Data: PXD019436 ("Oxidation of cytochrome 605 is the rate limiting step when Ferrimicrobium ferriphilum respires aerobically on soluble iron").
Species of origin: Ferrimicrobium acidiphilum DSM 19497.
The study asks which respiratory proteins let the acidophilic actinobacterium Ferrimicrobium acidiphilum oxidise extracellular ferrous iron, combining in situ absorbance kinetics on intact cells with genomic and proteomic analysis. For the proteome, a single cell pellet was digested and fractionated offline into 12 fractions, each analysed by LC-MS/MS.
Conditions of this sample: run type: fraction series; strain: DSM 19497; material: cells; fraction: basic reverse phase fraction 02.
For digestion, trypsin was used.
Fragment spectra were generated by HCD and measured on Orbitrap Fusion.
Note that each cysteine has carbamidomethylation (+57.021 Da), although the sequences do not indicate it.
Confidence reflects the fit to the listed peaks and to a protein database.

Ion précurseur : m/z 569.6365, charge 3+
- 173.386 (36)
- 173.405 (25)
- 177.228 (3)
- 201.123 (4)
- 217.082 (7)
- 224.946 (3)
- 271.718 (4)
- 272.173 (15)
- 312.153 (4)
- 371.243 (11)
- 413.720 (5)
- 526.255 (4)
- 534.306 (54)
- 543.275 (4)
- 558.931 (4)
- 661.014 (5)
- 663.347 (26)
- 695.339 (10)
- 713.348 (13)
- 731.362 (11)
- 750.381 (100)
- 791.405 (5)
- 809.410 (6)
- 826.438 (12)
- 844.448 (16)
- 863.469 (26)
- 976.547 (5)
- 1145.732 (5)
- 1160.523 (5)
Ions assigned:
y2	272.173
y3	371.243
y4	534.306
y5	663.347
y6	750.381
y7	863.469
y8	976.547
b2	201.123
b5	543.275
b7	731.362
b8	844.448
b3-H2O	312.153
b5-NH3	526.255
b7-H2O	713.348
b8-H2O	826.438
int(SE)	217.082
Shortlist: {"LSENVSTLLSEYVPR": "99%"}
PTMs: none
Elemental formula: C75H123N19O26
Mass error: -0.6 ppm
Matched intensity: 73%
From protein: Dipeptide transport system permease protein DppB (dppB1, A0A0D8FY02)
Residues: 83-97
Order not fixed by the main ion series: L1-S2, E3-V5, S6-T7, P14-R15